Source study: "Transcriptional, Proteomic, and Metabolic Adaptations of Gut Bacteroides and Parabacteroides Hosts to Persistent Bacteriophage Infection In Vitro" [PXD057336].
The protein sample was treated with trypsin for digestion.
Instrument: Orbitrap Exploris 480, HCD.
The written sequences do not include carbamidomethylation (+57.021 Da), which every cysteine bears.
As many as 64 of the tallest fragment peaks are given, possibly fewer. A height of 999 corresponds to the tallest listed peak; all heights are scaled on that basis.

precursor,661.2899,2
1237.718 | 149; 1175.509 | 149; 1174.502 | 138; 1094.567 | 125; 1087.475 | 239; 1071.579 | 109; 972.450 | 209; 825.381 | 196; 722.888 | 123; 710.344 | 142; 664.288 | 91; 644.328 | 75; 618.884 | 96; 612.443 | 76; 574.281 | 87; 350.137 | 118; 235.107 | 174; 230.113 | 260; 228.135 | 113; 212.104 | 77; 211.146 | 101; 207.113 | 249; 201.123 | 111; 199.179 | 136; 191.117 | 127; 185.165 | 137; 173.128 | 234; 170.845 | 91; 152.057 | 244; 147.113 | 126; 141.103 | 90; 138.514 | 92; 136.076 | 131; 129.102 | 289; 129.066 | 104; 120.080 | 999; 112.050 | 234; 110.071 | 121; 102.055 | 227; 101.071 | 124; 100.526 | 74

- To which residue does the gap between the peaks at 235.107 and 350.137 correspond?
  gap=115.030; residue=aspartate (D); residue mass=115.027

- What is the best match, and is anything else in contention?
  FSDFDESYGVR 99%

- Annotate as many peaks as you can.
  {"102.055": "immonium E", "120.080": "immonium F", "136.076": "immonium Y", "207.113": "a2", "235.107": "b2", "350.137": "b3", "710.344": "y6", "825.381": "y7", "972.450": "y8", "1087.475": "y9", "1174.502": "y10", "1175.509": "y10 iso1"}

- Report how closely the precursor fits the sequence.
  Calculated m/z 661.2884 implies an error of +2.3 ppm.